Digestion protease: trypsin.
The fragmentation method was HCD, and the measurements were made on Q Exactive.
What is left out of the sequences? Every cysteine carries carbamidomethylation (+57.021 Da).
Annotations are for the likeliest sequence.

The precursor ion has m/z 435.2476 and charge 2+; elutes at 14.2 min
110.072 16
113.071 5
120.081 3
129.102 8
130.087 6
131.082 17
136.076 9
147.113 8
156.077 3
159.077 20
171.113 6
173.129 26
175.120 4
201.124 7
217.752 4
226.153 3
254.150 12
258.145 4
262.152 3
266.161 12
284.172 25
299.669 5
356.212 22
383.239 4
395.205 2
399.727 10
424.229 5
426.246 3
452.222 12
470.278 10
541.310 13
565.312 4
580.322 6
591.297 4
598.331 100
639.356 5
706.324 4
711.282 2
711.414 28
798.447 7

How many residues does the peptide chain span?
It contains 9 residues.

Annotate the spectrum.
147.113,y1 +K
284.172,y2 +H
383.239,y3 +V
541.310,y5 +AS
598.331,y6 +G
299.669,y6++
711.414,y7 +L
356.212,y7++
798.447,y8 +S
399.727,y8++
159.077,b2 +AS
129.102,y1-H2O
130.087,y1-NH3
266.161,y2-H2O
262.152,y5-H2O++
580.322,y6-H2O
254.150,b3-H2O
131.082,a2
171.113,internal LG
173.129,internal SL-CO
201.124,internal SL
258.145,internal SLG
395.205,internal ASVH
110.072,imm(H)

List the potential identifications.
ASLGASVHK
Estimated probability: 0.99

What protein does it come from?
Adenylosuccinate lyase (ADSL, P30566), residues 256 to 264.

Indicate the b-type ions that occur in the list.
b2.

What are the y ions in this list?
y1, y2, y3, y5, y6, y7 and y8.